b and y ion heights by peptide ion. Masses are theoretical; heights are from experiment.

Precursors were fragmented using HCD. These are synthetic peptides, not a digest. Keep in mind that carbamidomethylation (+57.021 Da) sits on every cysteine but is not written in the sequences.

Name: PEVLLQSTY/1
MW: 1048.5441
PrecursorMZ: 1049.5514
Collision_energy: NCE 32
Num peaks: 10
182.081 3 y1+
227.103 49 b2+
283.129 2 y2+
326.171 100 b3+
439.255 64 b4+
498.219 4 y4+
552.339 26 b5+
611.304 2 y5+
680.398 12 b6+
767.430 5 b7+

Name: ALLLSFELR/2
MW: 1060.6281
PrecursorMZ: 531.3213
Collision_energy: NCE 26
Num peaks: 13
175.119 2 y1+
185.128 44 b2+
288.203 5 y2+
298.213 45 b3+
382.719 2 y6++
411.297 6 b4+
417.246 4 y3+
439.261 7 y7++
498.329 2 b5+
564.314 19 y4+
651.346 100 y5+
764.430 78 y6+
877.514 56 y7+

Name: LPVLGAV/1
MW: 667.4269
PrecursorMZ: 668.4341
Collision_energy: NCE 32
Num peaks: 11
118.086 1 y1+
189.123 7 y2+
211.144 43 b2+
246.145 4 y3+
310.213 100 b3+
359.229 16 y4+
423.297 27 b4+
458.297 1 y5+
480.318 13 b5+
551.355 21 b6+
555.350 22 y6+

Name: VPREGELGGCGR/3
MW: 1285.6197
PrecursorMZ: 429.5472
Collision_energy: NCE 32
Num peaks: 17
175.119 3 y1+
196.589 2 y3++
225.100 3 y4++
232.140 6 y2+
253.611 2 y5++
334.672 2 b6++
392.171 7 y3+
449.193 14 y4+
506.214 62 y5+
539.294 3 b5+
545.757 6 y10++
594.283 100 y11++
619.298 10 y6+
668.336 36 b6+
781.420 2 b7+
805.362 2 y8+
934.405 3 y9+

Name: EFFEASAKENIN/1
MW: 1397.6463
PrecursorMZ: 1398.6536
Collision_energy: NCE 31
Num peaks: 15
277.118 83 b2+
424.187 48 b3+
553.229 35 b4+
617.325 100 y5+
624.266 39 b5+
688.362 33 y6+
711.298 27 b6+
775.394 39 y7+
782.336 16 b7+
846.432 27 y8+
910.430 16 b8+
1039.473 99 b9+
1122.543 11 y10+
1153.516 72 b10+
1266.600 56 b11+

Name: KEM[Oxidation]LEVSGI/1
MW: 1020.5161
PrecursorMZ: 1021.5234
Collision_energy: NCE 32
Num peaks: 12
189.123 3 y2+
258.145 21 b2+
276.155 9 y3+
375.224 5 y4+
405.180 33 b3+
504.266 5 y5+
518.264 34 b4+
617.350 7 y6+
647.307 87 b5+
746.375 100 b6+
833.407 30 b7+
890.429 12 b8+